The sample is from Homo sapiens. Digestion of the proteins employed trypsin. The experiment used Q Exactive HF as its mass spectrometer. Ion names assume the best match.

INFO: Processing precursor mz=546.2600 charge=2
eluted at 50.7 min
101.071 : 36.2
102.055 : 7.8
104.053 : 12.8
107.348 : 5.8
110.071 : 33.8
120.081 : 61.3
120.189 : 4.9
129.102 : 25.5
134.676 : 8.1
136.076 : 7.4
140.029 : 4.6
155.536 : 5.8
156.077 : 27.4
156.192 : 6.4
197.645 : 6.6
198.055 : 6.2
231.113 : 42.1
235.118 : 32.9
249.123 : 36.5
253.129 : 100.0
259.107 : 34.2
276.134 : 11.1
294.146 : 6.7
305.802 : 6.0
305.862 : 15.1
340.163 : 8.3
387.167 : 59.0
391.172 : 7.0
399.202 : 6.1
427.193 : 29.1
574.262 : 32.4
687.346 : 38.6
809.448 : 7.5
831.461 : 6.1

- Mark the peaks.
  y2 253.129, imm. F 120.081, b3-H2O 387.167, y6 687.346, a2 249.123, imm. Q 101.071, b2-H2O 259.107, imm. H 110.071, y2-H2O 235.118, y5 574.262, y4 427.193, y1 156.077, int. FQ 276.134, y3 340.163, a1 102.055, y7-H2O++ 399.202

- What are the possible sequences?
  1) EFQLFSSPH, secure, 99%

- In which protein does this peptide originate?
  Serotransferrin (TF, P02787), residues 300 to 308.

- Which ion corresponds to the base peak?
  m/z 253.129 corresponds to y2, i.e. the last 2 residues (PH), charge 1+.

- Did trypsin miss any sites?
  No.

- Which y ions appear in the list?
  y1, y2, y3, y4, y5 and y6.